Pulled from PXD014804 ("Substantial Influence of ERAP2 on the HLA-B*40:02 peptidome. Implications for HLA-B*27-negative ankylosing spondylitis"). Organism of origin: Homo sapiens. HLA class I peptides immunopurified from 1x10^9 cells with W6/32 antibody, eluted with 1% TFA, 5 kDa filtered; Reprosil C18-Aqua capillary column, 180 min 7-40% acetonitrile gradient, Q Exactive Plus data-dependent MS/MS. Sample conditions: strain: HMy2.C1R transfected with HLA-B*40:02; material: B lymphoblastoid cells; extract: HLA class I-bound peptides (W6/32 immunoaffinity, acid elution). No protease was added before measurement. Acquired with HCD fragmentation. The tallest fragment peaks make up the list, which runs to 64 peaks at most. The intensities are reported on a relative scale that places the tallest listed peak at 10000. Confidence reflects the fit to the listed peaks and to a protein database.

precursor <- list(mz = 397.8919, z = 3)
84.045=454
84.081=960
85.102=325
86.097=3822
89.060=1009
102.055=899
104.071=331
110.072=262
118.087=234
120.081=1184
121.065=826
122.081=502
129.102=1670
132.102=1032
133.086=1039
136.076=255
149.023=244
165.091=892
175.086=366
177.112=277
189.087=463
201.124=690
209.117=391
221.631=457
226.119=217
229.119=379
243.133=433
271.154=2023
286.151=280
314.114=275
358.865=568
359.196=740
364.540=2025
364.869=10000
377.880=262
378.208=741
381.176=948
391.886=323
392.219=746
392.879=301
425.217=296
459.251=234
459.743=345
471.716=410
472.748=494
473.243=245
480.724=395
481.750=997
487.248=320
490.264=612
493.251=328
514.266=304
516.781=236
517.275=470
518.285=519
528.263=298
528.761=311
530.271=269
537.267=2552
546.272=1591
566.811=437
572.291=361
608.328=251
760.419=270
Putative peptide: RERFLSERV - near certain
Modifications: none | Formula: C51H86N18O15 | Calculated monoisotopic mass: 1190.6520 Da | Mass error: +1.6 ppm | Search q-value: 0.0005
Fragment matches: 84.045 is imm. E-H2O, 86.097 is imm. L/I, 102.055 is imm. E, 118.087 is y1, 120.081 is imm. F, 221.631 is b3++, 286.151 is b2, 391.886 is precursor-H2O+++, 392.219 is precursor-NH3+++, 459.743 is b7++, 490.264 is y4, 518.285 is y8++, 572.291 is b4-NH3